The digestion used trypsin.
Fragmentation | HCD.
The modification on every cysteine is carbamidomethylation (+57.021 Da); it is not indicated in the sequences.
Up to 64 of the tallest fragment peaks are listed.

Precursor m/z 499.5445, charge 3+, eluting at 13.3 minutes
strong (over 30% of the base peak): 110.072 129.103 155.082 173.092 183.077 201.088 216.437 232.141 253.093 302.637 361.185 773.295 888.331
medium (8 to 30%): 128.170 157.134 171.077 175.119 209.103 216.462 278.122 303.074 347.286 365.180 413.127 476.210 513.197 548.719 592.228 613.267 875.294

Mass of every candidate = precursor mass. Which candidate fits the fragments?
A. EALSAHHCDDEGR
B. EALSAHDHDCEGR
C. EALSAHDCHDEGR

C; EALSAHDCHDEGR.

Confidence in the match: secure
Peak labels: 175.119 [y1 +R], 232.141 [y2 +G], 361.185 [y3 +E], 476.210 [y4 +D], 613.267 [y5 +H], 773.295 [y6 +C], 888.331 [y7 +D], 513.197 [y8(2+) +H], 548.719 [y9(2+) +A], 592.228 [y10(2+) +S], 201.088 [b2 +EA], 183.077 [b2-H2O], 173.092 [a2], 209.103 [int AH], 253.093 [int HD], 413.127 [int HDC], 110.072 [imm H]